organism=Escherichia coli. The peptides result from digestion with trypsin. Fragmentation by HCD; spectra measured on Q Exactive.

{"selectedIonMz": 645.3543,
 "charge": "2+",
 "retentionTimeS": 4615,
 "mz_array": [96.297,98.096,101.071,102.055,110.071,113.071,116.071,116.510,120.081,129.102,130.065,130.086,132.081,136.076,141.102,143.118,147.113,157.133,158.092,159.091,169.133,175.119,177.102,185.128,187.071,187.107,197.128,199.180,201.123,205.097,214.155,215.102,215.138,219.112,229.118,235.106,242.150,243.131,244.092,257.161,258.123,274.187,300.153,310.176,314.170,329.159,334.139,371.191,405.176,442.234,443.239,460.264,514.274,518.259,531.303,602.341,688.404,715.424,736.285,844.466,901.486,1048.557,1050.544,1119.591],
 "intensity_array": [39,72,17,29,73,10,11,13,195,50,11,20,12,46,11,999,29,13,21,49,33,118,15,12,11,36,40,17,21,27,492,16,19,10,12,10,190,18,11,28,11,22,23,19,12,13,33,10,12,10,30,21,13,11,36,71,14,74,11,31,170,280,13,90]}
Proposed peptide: (+57.02)-LAFGELAAWVR
Match probability: 90%
Mods: carbamidomethylation on the N-terminus
Chemical formula: C61H92N16O15
Mass error: +1.0 ppm
Matched intensity: 81%
Bonds covered: 10 of 10
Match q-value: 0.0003
Organism: Escherichia coli
Neutral mass: 1288.694 Da
Order not shown by the fragments: none
Identified fragments: {"imm E": 102.055, "imm F": 120.081, "a1": 143.118, "internal LA-28": 157.133, "y1-17": 158.092, "imm W": 159.091, "y1": 175.119, "internal FG-28": 177.102, "internal LA": 185.128, "internal GE": 187.071, "internal FG": 205.097, "a2": 214.155, "internal AF": 219.112, "b2": 242.150, "y2-17": 257.161, "internal AW": 258.123, "y2": 274.187, "internal GEL": 300.153, "internal ELA": 314.170, "internal AAW": 329.159, "internal FGE": 334.139, "internal GELA": 371.191, "internal AFGE": 405.176, "y3-17": 443.239, "y3": 460.264, "y4-17": 514.274, "y4": 531.303, "y5": 602.341, "y6": 715.424, "y7": 844.466, "y8": 901.486, "y9": 1048.557, "y10": 1119.591}